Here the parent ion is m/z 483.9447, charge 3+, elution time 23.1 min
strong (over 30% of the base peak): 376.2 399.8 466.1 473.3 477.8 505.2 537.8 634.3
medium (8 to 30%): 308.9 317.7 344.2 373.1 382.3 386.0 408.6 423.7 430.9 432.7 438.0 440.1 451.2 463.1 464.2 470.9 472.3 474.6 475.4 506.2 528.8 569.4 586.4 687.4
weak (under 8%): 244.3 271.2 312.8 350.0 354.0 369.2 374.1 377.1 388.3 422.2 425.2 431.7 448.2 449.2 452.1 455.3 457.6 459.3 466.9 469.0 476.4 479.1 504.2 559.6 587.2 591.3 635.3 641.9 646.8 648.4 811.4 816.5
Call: [TMT6plex]-ALATTEEEK[TMT6plex]
Confidence in the match: very strong, 99%
Theoretical neutral mass: 1448.8128 Da
Intensity explained: 61%
Bond coverage: 5 of 8
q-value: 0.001
Measured neutral mass: 1448.812 Da
Order not shown by the fragments: A1-T4
Interpreted peaks:
473.3  b7²⁺
537.8  b8²⁺
376.2  y1
505.2  y2
477.8  precursor-H2O³⁺
634.3  y3
399.8  b6-H2O²⁺
408.6  b6²⁺
382.3  y4²⁺
432.7  y5²⁺
464.2  b7-H2O²⁺
344.2  b5²⁺
586.4  b4
528.8  b8-H2O²⁺
317.7  y3²⁺
687.4  b5
506.2  y2 13C
423.7  y5-H2O²⁺
587.2  b4 13C
816.5  b6
377.1  y1 13C
635.3  y3 13C

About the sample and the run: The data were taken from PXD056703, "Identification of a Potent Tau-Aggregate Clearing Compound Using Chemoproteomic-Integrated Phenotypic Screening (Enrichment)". Source organism: Homo sapiens. Sample conditions: strain: SH-SY5Y; material: cell lysate; extract: streptavidin enrichment of probe-labelled proteins. Digested with trypsin. Acquisition: CID on Orbitrap Fusion Lumos. Expect fragment mass errors of up to 0.5 m/z.